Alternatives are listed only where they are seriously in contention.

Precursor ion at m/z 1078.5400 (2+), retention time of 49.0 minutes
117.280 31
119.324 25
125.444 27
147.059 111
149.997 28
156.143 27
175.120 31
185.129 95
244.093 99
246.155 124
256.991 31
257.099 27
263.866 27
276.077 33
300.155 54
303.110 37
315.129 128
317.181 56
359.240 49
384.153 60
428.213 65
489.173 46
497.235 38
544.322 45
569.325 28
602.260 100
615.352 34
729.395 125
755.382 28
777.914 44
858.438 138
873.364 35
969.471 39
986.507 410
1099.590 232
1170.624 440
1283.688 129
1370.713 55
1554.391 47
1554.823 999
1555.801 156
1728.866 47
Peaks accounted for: 175.120 -> y(1), 185.129 -> b(2), 244.093 -> int(DQ), 246.155 -> y(2), 300.155 -> b(3), 303.110 -> int(QC[+71.0371]), 315.129 -> int(ADQ), 359.240 -> y(3), 428.213 -> b(4), 489.173 -> int(ADQC[+71.0371]), 544.322 -> y(5), 569.325 -> int(PSSLAI), 602.260 -> b(5), 615.352 -> y(6), 729.395 -> y(7), 777.914 -> y(15)^2+, 858.438 -> y(8), 873.364 -> b(8), 969.471 -> y(9)-NH3, 986.507 -> y(9), 1099.590 -> y(10), 1170.624 -> y(11), 1283.688 -> y(12), 1370.713 -> y(13), 1554.823 -> y(15), 1728.866 -> y(16)
Interpretation: IADQC[+71.0371]PSSLAIQENANALAR (high)
Formula: C89H150N28O32S
Mass error: -1.7 ppm
Matched intensity: 83%
Backbone bonds with an ion: 16 of 19
Protein: Fructose-bisphosphate aldolase B (ALDOB, P05062)
Position in protein: 154-173
Taxon: Homo sapiens
Neutral mass: 2155.065 Da

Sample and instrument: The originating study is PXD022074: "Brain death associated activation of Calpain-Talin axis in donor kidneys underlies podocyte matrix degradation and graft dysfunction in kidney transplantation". Sample: Homo sapiens. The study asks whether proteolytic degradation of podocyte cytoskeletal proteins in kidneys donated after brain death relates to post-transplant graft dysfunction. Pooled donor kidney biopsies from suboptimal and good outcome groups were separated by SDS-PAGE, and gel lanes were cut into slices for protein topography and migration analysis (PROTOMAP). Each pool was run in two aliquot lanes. Experimental condition: run type: fraction series; material: kidney cortex biopsy, pooled; fraction: gel slice 15. The proteins were cleaved with trypsin. Note that the instrument was Q Exactive HF.